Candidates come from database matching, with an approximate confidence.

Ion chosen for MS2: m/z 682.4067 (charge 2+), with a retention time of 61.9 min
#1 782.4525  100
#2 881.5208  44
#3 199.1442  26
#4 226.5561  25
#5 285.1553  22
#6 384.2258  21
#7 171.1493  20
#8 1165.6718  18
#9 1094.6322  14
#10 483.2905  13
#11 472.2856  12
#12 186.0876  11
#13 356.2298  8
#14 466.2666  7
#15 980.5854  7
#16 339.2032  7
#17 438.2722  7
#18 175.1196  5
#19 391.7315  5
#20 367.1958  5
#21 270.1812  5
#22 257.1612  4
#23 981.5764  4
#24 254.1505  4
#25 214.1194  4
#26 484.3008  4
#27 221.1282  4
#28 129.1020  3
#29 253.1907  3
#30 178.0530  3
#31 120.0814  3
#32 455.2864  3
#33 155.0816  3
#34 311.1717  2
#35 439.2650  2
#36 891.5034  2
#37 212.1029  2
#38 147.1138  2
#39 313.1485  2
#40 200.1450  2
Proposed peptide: VVANVVPNVPSLR [0.99]
PTMs: none | Precursor mass error: +0.4 ppm | Backbone bonds with an ion: 7 of 12 | Source protein: AMP-dependent synthetase/ligase domain-containing protein (FOMPIDRAFT_1025485, S8DUH5) | Precursor neutral mass: 1362.799 Da | Order not shown by the fragments: P7-V9, P10-L12
Peak annotations: 171.1493 = a2, 175.1196 = y1, 186.0876 = int AN, 199.1442 = b2, 200.1450 = b2+i, 212.1029 = int PN, 214.1194 = int NV, 270.1812 = b3, 285.1553 = int VAN, 311.1717 = int VPN, 356.2298 = a4, 367.1958 = b4-NH3, 384.2258 = b4, 391.7315 = y7²⁺, 466.2666 = b5-NH3, 472.2856 = y4, 483.2905 = b5, 782.4525 = y7, 881.5208 = y8, 980.5854 = y9, 1094.6322 = y10, 1165.6718 = y11

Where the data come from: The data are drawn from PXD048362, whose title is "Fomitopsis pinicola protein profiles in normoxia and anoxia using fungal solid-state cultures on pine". The sample analysed here came from Fomitopsis pinicola. The enzyme used for digestion was trypsin. The measurements were made on Orbitrap Exploris 480.